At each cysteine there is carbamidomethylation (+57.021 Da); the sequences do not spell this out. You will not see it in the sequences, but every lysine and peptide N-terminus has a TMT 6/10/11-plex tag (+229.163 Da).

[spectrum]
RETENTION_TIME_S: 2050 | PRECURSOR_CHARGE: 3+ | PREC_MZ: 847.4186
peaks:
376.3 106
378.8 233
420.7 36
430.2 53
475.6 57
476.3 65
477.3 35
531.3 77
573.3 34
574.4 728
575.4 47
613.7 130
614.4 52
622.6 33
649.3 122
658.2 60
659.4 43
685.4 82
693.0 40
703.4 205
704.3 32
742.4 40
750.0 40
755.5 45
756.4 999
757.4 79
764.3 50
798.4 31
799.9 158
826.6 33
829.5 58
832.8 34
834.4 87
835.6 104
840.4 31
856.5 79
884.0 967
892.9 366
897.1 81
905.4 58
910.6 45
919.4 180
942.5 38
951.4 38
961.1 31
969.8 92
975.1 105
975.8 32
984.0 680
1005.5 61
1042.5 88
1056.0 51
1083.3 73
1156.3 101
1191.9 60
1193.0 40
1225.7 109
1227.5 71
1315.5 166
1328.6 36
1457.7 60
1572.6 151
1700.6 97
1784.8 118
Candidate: AETPNNWNATEDQHEPTK
Match probability: 0.99
Molecular formula: C103[13C]8H168N28[15N]2O38 | Monoisotopic mass: 2539.2345 Da | Mass error: -0.2 ppm | Neutral mass: 2539.234 Da
Peak annotations:
376.3: y1
420.7: y5++
430.2: b2
531.3: b3
574.4: y3
575.4: y3 isotope
685.4: y4-H2O
693.0: y10++
703.4: y4
704.3: y4 isotope
742.4: b5
750.0: y11++
834.4: y12-NH3++ or y12-H2O++
840.4: y5
856.5: b6
919.4: b14++
951.4: y6-NH3
975.1: b15-H2O++
984.0: b15++
1005.5: y15++
1042.5: b7
1056.0: y16++
1156.3: b8
1227.5: b9
1328.6: b10
1457.7: b11
1572.6: b12
1700.6: b13

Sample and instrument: The sample under study is from Homo sapiens. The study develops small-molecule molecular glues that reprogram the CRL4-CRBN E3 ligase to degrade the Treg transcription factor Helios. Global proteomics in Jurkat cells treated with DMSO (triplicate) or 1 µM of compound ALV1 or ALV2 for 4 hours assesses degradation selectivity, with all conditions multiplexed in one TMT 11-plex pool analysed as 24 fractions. Sample conditions: run type: fraction series; strain: Jurkat; material: cells; health: T-cell acute lymphoblastic leukemia cell line; time: 4 hours; tmt channels: vehicle (DMSO) x3, ALV1 1 µM, ALV2 1 µM; fraction: 6. The protein sample was treated with trypsin for digestion. Spectra were recorded on Orbitrap Fusion Lumos using CID fragmentation. Fragment masses are of low resolution, good to about 0.5 m/z.